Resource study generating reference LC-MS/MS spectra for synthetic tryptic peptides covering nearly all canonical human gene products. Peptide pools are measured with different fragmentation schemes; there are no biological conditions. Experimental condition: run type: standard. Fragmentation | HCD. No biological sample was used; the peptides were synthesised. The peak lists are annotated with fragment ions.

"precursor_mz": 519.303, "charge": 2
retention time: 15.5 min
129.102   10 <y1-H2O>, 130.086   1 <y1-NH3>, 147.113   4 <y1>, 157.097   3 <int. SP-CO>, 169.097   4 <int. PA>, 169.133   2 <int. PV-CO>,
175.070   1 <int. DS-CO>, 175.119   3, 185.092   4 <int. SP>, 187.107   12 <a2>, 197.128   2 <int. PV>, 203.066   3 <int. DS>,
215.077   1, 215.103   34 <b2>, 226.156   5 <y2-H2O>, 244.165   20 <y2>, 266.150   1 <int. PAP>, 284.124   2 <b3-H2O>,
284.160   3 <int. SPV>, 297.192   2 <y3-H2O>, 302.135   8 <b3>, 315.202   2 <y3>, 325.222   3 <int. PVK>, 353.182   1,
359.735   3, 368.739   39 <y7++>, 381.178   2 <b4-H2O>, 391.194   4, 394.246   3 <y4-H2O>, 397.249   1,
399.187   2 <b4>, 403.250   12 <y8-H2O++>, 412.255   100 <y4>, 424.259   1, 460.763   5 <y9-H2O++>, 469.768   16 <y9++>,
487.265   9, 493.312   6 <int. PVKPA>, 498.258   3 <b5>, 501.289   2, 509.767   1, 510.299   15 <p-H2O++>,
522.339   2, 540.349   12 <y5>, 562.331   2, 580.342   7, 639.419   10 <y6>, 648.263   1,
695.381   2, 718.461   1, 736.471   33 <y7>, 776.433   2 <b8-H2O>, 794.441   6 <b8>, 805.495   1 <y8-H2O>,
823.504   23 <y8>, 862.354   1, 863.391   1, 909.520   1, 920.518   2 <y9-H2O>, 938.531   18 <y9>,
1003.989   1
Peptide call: VDSPVKPAPK
Confidence: 0.99
Intensity explained: 91%
Observed mass: 1036.591 Da